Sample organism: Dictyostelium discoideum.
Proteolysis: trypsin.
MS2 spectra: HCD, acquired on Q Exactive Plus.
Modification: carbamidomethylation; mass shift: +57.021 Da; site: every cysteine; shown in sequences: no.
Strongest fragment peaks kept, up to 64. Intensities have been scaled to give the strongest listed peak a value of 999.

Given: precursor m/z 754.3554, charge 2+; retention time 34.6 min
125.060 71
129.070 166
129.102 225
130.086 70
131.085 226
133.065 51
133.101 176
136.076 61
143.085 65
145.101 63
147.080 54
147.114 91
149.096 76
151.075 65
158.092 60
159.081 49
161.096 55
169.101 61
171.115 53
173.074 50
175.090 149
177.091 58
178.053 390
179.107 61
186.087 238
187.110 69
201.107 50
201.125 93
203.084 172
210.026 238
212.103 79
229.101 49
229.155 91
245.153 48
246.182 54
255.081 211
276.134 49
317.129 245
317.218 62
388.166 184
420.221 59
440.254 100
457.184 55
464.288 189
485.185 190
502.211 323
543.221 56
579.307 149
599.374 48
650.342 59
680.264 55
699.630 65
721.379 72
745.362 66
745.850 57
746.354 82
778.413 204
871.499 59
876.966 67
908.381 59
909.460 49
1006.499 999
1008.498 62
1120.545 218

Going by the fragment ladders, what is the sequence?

The precursor has m/z 754.3554 and charge 2+, which gives a neutral mass of 1506.696 Da.

The y series goes from the C-terminus, and its starting value is water plus a proton (19.018):
y1 147.114: +128.096 = K
y2 246.182: +99.068 = V
y3 317.218: +71.036 = A
y4 464.288: +147.070 = F
y5 579.307: +115.019 = D
y6 650.342: +71.035 = A
y7 721.379: +71.037 = A
y8 778.413: +57.034 = G
y9 909.460: +131.047 = M
y10 1006.499: +97.039 = P
y11 1120.545: +114.046 = N
From the end of the y ladder to the whole peptide (MH+): 387.16 = an open gap

The b ions, taken from the N-terminus, build up from a proton (1.007):
b2 203.084: +202.077 = a gap that may be A + M, or D + S, or T + T (this step gives no order)
b3 317.129: +114.045 = N
b4 388.166: +71.037 = A
b5 502.211: +114.045 = N

These steps get as far as <202.077>NANPMGAADFAVK, leaving the gaps open.

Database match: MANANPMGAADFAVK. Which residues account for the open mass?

202.077: MA, 202.078 by calculation
Whole peptide: calculated 1506.696 Da, measured 1506.696.

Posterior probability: 99%
What each peak is: 129.102: y1-H2O, 130.086: y1-NH3, 147.114: y1, 158.092: int. AN-CO, 175.090: a2, 186.087: int. AN, 201.107: int. PM-CO, 203.084: b2, 212.103: int. NP, 229.101: int. PM, 229.155: y2-NH3, 246.182: y2, 317.129: b3, 317.218: y3, 388.166: b4, 464.288: y4, 485.185: b5-NH3, 502.211: b5, 543.221: int. PMGAAD, 579.307: y5, 650.342: y6, 721.379: y7, 745.362: precursor-H2O^2, 745.850: precursor-NH3^2, 746.354: precursor-NH3^2+i, 778.413: y8, 909.460: y9, 1006.499: y10, 1120.545: y11